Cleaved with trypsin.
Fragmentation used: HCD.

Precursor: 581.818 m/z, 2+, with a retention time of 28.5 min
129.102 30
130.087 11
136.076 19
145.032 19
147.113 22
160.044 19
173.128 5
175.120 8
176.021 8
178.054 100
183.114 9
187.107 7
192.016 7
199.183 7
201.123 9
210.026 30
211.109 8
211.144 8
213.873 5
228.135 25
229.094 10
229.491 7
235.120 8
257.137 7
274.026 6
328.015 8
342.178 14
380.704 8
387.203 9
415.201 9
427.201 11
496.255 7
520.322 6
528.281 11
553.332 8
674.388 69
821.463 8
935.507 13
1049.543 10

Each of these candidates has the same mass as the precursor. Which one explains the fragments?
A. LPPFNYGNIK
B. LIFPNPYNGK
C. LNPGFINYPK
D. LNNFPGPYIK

Chosen: D (LNNFPGPYIK). Ion types: b and y; matched: 3 for A, 2 for B, 4 for C and 8 for D.

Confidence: 99%
Ion assignments: 129.102 y1-H2O, 130.087 y1-NH3, 136.076 imm Y, 147.113 y1, 211.109 b2-NH3, 228.135 b2, 342.178 b3, 415.201 internal-PGPY, 520.322 y4, 528.281 internal-PGPYI, 674.388 y6, 821.463 y7, 935.507 y8, 1049.543 y9